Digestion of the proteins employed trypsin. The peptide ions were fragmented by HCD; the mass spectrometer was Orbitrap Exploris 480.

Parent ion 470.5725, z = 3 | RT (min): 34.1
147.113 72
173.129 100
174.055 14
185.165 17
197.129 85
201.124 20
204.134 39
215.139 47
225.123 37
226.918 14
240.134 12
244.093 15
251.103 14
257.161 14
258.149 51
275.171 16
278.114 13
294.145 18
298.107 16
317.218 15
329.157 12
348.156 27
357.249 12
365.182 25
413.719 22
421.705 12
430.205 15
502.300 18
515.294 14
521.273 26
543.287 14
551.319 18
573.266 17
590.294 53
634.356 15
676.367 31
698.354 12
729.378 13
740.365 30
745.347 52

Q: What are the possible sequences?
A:
  DGRTLSDYNIQK	99%

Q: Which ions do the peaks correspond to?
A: 147.113 = y1, 275.171 = y2, 502.300 = y4, 329.157 = b3, 430.205 = b4, 543.287 = b5, 745.347 = b7, 257.161 = y2-H2O, 515.294 = a5

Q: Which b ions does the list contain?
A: b3, b4, b5 and b7.

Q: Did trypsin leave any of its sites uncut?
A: The number of missed sites is 1: after R3.

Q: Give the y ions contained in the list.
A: y1, y2 and y4.